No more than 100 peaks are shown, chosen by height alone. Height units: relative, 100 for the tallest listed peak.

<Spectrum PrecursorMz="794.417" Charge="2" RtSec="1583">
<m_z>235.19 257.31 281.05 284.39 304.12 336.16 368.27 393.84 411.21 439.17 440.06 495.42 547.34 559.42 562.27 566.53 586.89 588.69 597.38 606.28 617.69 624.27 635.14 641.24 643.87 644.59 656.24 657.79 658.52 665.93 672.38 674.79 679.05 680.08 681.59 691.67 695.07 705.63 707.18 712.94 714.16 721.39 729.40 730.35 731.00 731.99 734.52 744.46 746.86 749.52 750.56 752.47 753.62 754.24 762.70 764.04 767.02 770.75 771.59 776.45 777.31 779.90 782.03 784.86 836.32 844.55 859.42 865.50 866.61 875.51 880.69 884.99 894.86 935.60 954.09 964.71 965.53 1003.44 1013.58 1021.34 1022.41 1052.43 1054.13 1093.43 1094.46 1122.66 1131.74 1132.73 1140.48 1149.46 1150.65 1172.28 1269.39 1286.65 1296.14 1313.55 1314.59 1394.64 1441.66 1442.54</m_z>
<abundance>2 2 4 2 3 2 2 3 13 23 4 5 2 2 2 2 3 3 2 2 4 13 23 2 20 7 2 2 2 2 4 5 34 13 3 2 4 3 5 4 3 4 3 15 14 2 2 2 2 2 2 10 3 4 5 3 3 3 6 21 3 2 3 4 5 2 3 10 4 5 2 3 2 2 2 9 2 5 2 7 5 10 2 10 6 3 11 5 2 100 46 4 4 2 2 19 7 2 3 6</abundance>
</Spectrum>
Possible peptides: {"MGLHPSEIVEGYKK": "99%"}
Elemental formula: C71H114N18O21S; Share of listed intensity explained: 47%; Bond coverage: 9 of 13; Protein match: CCT-theta (Tb10.6k15.2330, Q38AE5); Precursor neutral mass: 1586.819 Da; Stretches of unproven order: M1-L3, S6-E7, G11-Y12
Fragment matches: 411.21 (a4) | 439.17 (b4) | 440.06 (b4 M+1) | 495.42 (y4) | 624.27 (y5) | 643.87 (y11 2+) | 752.47 (b7) | 753.62 (b7 M+1) | 836.32 (y7) | 865.50 (b8) | 866.61 (b8 M+1) | 964.71 (b9) | 1052.43 (y9) | 1093.43 (b10) | 1094.46 (b10 M+1) | 1149.46 (y10) | 1150.65 (y10 M+1) | 1313.55 (b12) | 1314.59 (b12 M+1) | 1441.66 (b13)

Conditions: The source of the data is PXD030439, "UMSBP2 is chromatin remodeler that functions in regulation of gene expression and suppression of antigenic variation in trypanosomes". organism=Trypanosoma brucei. Conditions of this sample: material: cell lysate; treatment: affinity pull-down with TbUMSBP2 bait; extract: high-salt eluate, SDS-PAGE gel band, tryptic digest. Digested with trypsin. Recorded with CID fragmentation (instrument: LTQ Orbitrap). Fragment m/z values are accurate only to about 0.5.